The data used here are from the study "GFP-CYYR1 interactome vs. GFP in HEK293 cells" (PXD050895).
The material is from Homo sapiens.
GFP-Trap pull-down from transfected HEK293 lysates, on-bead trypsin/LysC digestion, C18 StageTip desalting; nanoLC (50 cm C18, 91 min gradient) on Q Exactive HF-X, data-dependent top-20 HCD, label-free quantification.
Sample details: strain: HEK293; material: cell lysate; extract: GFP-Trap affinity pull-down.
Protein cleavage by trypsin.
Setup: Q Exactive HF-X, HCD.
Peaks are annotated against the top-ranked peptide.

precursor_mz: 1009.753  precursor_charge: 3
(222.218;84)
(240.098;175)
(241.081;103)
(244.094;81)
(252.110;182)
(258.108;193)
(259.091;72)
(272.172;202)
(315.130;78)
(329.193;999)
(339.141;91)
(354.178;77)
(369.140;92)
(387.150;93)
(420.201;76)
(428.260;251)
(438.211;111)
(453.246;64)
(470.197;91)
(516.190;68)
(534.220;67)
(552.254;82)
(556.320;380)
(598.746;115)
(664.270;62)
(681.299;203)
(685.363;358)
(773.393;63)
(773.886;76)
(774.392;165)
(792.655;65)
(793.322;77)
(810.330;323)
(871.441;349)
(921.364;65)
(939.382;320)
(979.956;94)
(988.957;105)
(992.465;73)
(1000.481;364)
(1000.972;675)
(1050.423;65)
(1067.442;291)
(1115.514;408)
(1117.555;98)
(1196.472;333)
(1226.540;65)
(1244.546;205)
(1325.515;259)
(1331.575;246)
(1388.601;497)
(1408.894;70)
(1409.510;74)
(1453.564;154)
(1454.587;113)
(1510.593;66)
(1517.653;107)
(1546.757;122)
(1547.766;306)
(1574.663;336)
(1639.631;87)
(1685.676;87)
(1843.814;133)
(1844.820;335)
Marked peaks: 272.172: y2 +PR, 329.193: y3 +G, 428.260: y4 +V, 556.320: y5 +Q, 685.363: y6 +E, 871.441: y7 +W, 1000.481: y8 +E, 1115.514: y9 +D, 1244.546: y10 +E, 1331.575: y11 +S, 1388.601: y12 +G, 1517.653: y13 +E, 1574.663: y14 +G, 252.110: b2 +NH, 339.141: b3 +S, 438.211: b4 +V, 552.254: b5 +N, 681.299: b6 +E, 810.330: b7 +E, 939.382: b8 +E, 470.197: b8²⁺, 1067.442: b9 +Q, 534.220: b9²⁺, 1196.472: b10 +E, 598.746: b10²⁺, 1325.515: b11 +E, 1453.564: b12 +Q, 1510.593: b13 +G, 1639.631: b14 +E, 1226.540: y10-H2O, 1685.676: y15-NH3, 420.201: b4-H2O, 664.270: b6-NH3, 793.322: b7-NH3, 921.364: b8-H2O, 1050.423: b9-NH3, 240.098: internal EQ-H2O, 241.081: internal EE-H2O, 244.094: internal NE, 258.108: internal EQ, 259.091: internal EE, 315.130: internal EQG, 369.140: internal EEQ-H2O, 387.150: internal EEQ, 516.190: internal EEEQ
Sequence: NHSVNEEEQEEQGEGSEDEWEQVGPR (prob. 99%)
Mods: none | Molecular formula: C122H179N37O54 | Monoisotopic mass: 3026.2398 Da | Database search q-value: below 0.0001 | Organism: Homo sapiens | Precursor neutral mass: 3026.237 Da | Stretches of unproven order: N1-H2, P25-R26